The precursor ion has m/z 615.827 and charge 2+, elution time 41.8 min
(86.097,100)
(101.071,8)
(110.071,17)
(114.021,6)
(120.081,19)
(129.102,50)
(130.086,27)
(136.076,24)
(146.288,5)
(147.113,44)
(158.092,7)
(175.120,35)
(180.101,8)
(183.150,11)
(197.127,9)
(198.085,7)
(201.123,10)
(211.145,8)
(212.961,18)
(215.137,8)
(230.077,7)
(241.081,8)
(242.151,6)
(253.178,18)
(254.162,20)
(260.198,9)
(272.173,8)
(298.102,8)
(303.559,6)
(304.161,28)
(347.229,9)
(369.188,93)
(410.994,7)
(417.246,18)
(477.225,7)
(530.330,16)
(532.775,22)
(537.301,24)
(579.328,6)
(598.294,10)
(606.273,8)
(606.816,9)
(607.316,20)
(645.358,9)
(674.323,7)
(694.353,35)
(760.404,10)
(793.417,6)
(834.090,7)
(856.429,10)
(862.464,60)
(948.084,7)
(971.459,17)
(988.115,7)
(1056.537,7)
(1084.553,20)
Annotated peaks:
| m/z | ion |
|---|---|
| 86.097 | Imm-L/I |
| 369.188 | b_3 |
| 862.464 | y_7 |
| 129.102 | y_1-H2O |
| 147.113 | y_1 |
| 694.353 | b_6 |
| 130.086 | y_1-NH3 |
| 537.301 | y_4 |
| 607.316 | prec-NH3^2+ |
| 254.162 | b_2 |
| 1084.553 | b_9 |
| 971.459 | b_8 |
| 183.150 | int(PI-CO) |
| 201.123 | int(SL) |
| 260.198 | y_2 |
| 347.229 | y_3 |
| 606.816 | prec-H2O^2+ |
| 211.145 | int(PI) |
| 477.225 | b_8-H2O^2+ |
| 1056.537 | y_9-H2O |
| 579.328 | b_5 |
Rank 1: RPDPIDW[+3.9949]SLK 90%
Modifications: oxidation to kynurenine on W7 | Chemical formula: C55H87N15O17 | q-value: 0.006 | Measured neutral mass: 1229.639 Da | Order not shown by the fragments: R1-P2, P4-I5

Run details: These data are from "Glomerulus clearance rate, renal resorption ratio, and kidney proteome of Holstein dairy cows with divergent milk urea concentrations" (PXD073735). Sample from Bos taurus. Enzymatic digestion was performed using trypsin. The instrument used was Q Exactive HF.